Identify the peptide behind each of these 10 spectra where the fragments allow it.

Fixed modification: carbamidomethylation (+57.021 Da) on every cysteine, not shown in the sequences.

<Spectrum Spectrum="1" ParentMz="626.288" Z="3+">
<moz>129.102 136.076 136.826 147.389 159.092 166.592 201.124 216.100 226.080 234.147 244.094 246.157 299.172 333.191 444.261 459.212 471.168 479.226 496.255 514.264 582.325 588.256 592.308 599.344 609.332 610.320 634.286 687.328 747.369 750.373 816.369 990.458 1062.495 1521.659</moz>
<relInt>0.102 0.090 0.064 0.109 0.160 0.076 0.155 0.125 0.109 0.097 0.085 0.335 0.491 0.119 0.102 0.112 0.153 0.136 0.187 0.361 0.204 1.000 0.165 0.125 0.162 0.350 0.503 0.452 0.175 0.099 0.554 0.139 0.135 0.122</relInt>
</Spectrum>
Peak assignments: {"y1-H2O": 129.102, "imm(W)": 159.092, "internal DQ-CO": 216.100, "internal DQ": 244.094, "internal QLG": 299.172, "y2": 333.191, "b4": 459.212, "b5": 588.256, "y5": 634.286, "b6": 687.328, "y6": 747.369, "b7": 816.369, "y8": 990.458}
Likeliest peptide: [+43.0058]-RMGAEVEADQLGDEWK (85%)

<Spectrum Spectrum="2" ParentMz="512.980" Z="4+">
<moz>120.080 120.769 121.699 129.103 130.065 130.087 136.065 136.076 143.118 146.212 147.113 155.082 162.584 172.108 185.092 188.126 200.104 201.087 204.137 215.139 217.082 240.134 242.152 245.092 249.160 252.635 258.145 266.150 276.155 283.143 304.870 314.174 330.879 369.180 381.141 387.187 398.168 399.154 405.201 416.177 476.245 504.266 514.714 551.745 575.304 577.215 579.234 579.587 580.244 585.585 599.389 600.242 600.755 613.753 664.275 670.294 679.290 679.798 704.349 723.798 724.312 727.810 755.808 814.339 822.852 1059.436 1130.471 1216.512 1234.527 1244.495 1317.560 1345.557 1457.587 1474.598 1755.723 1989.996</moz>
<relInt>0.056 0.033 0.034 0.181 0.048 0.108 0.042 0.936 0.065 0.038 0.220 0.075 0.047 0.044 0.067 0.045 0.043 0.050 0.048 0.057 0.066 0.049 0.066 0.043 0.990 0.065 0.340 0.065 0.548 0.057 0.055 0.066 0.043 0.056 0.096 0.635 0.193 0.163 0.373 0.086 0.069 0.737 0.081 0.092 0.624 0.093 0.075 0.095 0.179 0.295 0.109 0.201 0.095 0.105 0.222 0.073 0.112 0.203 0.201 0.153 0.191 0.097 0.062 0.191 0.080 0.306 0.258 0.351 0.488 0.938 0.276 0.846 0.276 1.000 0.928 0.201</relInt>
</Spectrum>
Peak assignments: {"y1-H2O": 129.103, "y1-NH3": 130.087, "imm(Y)": 136.076, "y1": 147.113, "internal QA-CO": 172.108, "internal QA": 200.104, "internal EA": 201.087, "internal TD": 217.082, "a2": 249.160, "y4 2+": 252.635, "y2-H2O": 258.145, "y2": 276.155, "y3-H2O": 387.187, "y3": 405.201, "internal QATD": 416.177, "b4": 476.245, "y4": 504.266, "y5": 575.304, "y10 2+": 579.234, "y11-H2O 2+": 613.753, "y12-H2O 2+": 670.294, "y12 2+": 679.290, "y6": 704.349, "y13-H2O 2+": 727.810, "y15-NH3 2+": 814.339, "y15 2+": 822.852, "b9": 1059.436, "b10": 1130.471, "y11": 1244.495, "a12": 1317.560, "b12": 1345.557, "b13-NH3": 1457.587, "b13": 1474.598, "b16-H2O": 1755.723}
Likeliest peptide: YIQATDLSEASQEAVEEK with a calcium ion in place of two protons (+37.947 Da); the site is not settled (90%)

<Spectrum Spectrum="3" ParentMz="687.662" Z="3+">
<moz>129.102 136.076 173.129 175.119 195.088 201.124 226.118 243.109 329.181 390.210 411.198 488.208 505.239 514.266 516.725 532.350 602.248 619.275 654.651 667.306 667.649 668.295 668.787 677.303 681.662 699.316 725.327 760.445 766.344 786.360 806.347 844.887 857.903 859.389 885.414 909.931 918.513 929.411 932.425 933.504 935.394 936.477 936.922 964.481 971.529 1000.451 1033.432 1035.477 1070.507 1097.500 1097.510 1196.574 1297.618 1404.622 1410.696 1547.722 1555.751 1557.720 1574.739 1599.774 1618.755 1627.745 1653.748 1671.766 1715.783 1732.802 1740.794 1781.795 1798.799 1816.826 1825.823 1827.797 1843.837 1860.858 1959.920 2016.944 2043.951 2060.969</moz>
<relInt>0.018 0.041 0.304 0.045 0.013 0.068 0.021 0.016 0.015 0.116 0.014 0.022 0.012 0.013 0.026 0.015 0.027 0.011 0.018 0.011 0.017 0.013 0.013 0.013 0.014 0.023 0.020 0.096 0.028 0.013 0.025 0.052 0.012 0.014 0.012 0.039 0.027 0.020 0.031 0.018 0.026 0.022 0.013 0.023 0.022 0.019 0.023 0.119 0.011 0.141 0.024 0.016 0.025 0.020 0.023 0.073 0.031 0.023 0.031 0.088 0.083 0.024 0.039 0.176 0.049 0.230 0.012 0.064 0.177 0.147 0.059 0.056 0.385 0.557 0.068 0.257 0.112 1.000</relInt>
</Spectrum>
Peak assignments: -
Likeliest peptide: not identified

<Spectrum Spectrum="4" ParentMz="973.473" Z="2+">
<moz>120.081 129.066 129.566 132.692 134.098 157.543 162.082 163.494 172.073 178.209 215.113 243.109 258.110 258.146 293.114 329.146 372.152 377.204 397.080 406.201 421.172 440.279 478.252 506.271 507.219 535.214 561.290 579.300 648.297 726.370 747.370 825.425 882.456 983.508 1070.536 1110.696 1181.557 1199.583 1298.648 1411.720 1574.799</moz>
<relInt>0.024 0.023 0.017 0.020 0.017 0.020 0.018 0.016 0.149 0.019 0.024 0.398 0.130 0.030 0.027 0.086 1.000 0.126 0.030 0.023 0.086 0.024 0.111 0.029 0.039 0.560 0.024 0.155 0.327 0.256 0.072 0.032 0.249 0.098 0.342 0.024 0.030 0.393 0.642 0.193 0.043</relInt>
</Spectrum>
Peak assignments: {"imm(F)": 120.081, "internal GA": 129.066, "b2": 172.073, "a3": 215.113, "b3": 243.109, "internal GAE": 258.110, "y2-H2O": 258.146, "internal EY": 293.114, "b4": 372.152, "y3": 377.204, "internal EYI": 406.201, "internal GAEY": 421.172, "y4": 478.252, "a5": 507.219, "b5": 535.214, "y5-H2O": 561.290, "y5": 579.300, "b6": 648.297, "y6": 726.370, "b7": 747.370, "y8": 882.456, "y9": 983.508, "y10": 1070.536, "y11-H2O": 1181.557, "y11": 1199.583, "y12": 1298.648, "y13": 1411.720, "y14": 1574.799}
Likeliest peptide: [+43.0058]-AGAEYIVESTGVFTTTEK (90%)

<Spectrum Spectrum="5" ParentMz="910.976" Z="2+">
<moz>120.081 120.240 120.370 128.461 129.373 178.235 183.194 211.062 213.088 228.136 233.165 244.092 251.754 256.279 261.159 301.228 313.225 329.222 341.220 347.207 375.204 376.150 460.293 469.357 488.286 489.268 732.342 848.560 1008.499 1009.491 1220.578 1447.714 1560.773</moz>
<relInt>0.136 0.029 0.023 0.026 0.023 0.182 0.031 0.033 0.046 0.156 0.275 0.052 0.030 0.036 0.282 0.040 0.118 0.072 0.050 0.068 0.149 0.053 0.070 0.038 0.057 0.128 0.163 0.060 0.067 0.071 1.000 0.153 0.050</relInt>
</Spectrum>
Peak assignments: {"imm(F)": 120.081, "internal PN[+0.9840]": 213.088, "internal LN": 228.136, "a2": 233.165, "internal NE": 244.092, "b2": 261.159, "internal IGGL": 341.220, "internal FIGG": 375.204, "internal PN[+0.9840]Y": 376.150, "a5": 460.293, "b5": 488.286, "y4": 489.268, "y6": 732.342, "y8": 1008.499, "y10": 1220.578, "b13": 1447.714, "y14": 1560.773}
Likeliest peptide: IFIGGLPN[+0.9840]YLNEDQVK (85%)

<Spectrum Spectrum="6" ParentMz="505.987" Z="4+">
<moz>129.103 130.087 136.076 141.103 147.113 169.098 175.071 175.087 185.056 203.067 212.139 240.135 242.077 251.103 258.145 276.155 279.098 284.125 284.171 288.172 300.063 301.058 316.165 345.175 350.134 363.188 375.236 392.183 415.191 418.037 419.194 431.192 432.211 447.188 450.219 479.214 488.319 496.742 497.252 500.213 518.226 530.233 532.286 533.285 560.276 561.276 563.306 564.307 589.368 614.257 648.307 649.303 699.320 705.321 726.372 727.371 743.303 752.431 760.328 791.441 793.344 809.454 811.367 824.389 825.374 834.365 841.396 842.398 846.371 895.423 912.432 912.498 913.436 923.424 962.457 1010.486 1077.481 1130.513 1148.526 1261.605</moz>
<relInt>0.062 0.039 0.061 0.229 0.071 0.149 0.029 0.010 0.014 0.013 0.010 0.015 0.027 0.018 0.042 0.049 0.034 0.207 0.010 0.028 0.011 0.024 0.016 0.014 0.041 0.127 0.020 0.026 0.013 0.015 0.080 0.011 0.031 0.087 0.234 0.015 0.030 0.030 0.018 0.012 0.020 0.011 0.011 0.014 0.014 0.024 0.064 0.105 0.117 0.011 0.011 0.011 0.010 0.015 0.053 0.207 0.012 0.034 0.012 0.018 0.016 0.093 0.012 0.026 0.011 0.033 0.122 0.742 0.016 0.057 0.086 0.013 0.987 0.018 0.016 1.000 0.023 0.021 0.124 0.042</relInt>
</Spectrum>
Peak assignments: {"y1-H2O": 129.103, "y1-NH3": 130.087, "imm(Y)": 136.076, "y1": 147.113, "a1": 175.087, "y2": 284.171, "a2": 288.172, "b2": 316.165, "b3": 431.192, "b4-H2O": 500.213, "b4": 518.226, "y8-H2O 2+": 530.233, "b5-H2O": 614.257, "y5": 705.321, "b6-NH3": 743.303, "b6": 760.328, "y6": 834.365, "y7": 962.457, "y8": 1077.481, "y9-H2O": 1130.513, "y9": 1148.526, "y10": 1261.605}
Likeliest peptide: W[+15.9949]LDSNQLADKEEYEHK (40%)

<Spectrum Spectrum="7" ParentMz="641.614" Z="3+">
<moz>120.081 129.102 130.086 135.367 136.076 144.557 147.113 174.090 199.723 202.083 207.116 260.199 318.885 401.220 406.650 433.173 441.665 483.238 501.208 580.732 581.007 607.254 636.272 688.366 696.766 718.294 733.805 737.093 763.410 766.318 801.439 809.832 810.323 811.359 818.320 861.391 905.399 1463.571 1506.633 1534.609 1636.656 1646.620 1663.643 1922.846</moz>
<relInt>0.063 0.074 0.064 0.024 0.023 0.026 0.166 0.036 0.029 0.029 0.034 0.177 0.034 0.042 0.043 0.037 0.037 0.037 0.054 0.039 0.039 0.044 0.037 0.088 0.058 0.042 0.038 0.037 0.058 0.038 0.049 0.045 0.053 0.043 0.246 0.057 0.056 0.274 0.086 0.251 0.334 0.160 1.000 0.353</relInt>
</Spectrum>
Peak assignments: {"imm(F)": 120.081, "y1-H2O": 129.102, "y1-NH3": 130.086, "y1": 147.113, "a2": 174.090, "b2": 202.083, "y2": 260.199, "y7": 763.410, "y15 2+": 861.391, "b13": 1463.571, "b14": 1534.609, "b15-NH3": 1646.620, "b15": 1663.643, "precursor": 1922.846}
Likeliest peptide: NSTNVEQAFMTMAAEIK and a calcium ion in place of two protons (+37.947 Da), position not fixed by the fragments (40%)

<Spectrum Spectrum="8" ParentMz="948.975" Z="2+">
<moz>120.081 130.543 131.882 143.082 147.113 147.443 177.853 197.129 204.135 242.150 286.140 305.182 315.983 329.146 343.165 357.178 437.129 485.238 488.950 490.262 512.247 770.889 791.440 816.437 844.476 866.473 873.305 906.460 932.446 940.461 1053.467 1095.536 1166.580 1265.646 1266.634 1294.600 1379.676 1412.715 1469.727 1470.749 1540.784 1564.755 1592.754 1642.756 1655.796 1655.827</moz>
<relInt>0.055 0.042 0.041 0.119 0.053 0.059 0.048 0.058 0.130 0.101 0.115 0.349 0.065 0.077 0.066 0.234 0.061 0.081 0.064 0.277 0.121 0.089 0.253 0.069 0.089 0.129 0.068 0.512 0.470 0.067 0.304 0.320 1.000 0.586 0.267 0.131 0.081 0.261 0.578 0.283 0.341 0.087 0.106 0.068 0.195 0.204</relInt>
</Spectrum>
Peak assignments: {"imm(F)": 120.081, "b2": 143.082, "y1": 147.113, "y2": 204.135, "b3": 242.150, "internal AVD": 286.140, "y3": 305.182, "b4": 357.178, "b6": 485.238, "y5": 490.262, "y15 2+": 770.889, "y8": 844.476, "precursor-NH3 2+": 940.461, "b11": 1053.467, "y10": 1095.536, "y11": 1166.580, "y12": 1265.646, "b13": 1294.600, "y13": 1412.715, "y14": 1469.727, "y15": 1540.784, "b16": 1592.754, "y16": 1655.796}
Likeliest peptide: AAVDAGFVANDLQIGQTGK with a sodium ion in place of a proton (+21.982 Da) (unlocalised) (90%)

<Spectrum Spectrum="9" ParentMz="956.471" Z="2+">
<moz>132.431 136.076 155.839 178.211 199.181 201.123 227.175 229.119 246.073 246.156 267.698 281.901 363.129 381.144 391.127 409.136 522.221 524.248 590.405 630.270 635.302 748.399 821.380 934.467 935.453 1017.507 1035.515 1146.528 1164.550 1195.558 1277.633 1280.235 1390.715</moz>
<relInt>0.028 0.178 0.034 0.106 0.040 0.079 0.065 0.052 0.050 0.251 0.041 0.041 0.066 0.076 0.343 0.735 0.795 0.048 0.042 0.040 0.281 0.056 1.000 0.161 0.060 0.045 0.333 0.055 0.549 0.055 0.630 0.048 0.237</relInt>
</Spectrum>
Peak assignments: {"imm(Y)": 136.076, "internal LI-CO": 199.181, "internal LI": 227.175, "b2": 246.073, "y2": 246.156, "a3": 381.144, "b3-H2O": 391.127, "b3": 409.136, "b4": 522.221, "y4": 524.248, "b5": 635.302, "b6": 748.399, "y7": 821.380, "y8": 934.467, "y9-H2O": 1017.507, "y9": 1035.515, "y10-H2O": 1146.528, "y10": 1164.550, "y11": 1277.633, "y12": 1390.715}
Likeliest peptide: [+43.0058]-DSYLILETLPAEYDAR (85%)

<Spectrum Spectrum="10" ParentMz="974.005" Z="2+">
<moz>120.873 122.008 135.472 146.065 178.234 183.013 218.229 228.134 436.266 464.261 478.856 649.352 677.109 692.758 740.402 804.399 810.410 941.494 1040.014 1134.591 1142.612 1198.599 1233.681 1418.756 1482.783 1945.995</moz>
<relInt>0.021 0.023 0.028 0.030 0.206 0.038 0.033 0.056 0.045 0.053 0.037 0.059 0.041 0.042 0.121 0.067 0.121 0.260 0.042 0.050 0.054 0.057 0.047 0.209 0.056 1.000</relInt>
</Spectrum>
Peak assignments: {"b2": 228.134, "a4": 436.266, "b4": 464.261, "b7": 649.352, "y8-CH4SO": 740.402, "y8": 804.399, "y17 2+": 810.410, "b12": 1142.612, "y12": 1198.599, "y16-CH4SO": 1418.756, "precursor": 1945.995}
Likeliest peptide: INVHGGAVSLGHPIGM[+15.9949]SGAR as its M+1 isotope (85%)

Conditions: The study covers Spodoptera frugiperda and Trichoplusia ni. Protein digestion was performed with trypsin. Where isotope peaks gave a fragment's charge, it was converted to its singly charged m/z.